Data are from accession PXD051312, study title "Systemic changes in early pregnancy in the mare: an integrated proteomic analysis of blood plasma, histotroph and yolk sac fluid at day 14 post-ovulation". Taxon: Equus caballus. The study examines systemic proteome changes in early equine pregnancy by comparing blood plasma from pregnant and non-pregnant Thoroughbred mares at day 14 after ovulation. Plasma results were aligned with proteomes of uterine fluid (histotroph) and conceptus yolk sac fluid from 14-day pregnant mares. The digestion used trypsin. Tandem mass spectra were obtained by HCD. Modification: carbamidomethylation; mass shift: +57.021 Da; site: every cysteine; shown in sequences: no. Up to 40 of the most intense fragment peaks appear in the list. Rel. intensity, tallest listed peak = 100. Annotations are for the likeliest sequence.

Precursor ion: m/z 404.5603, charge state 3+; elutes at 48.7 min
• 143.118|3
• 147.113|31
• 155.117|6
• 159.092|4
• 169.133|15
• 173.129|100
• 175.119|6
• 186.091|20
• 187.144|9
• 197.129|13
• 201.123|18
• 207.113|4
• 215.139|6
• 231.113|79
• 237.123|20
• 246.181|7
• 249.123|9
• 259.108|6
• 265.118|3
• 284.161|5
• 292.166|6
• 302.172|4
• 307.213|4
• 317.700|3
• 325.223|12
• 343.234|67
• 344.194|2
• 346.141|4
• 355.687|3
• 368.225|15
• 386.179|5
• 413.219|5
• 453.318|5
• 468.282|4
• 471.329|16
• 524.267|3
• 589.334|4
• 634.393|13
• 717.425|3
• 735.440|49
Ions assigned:
- 147.113: y1
- 246.181: y2
- 249.123: a2
- 259.108: b2-H2O
- 284.161: internal SIT-H2O
- 302.172: internal SIT
- 317.700: y5++
- 325.223: y3-H2O
- 343.234: y3
- 346.141: b3-H2O
- 368.225: y6++
- 453.318: y4-H2O
- 468.282: y8++
- 471.329: y4
- 634.393: y5
- 717.425: y6-H2O
- 735.440: y6
Assignment: EFSITYKPVK 0.99
Chemical formula: C58H90N12O16
Calculated monoisotopic mass: 1210.6598 Da
Mass error: -0.6 ppm
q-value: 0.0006
Protein: 40S ribosomal protein S15 (RPS15, A0A5F5PKB4)
Measured neutral mass: 1210.659 Da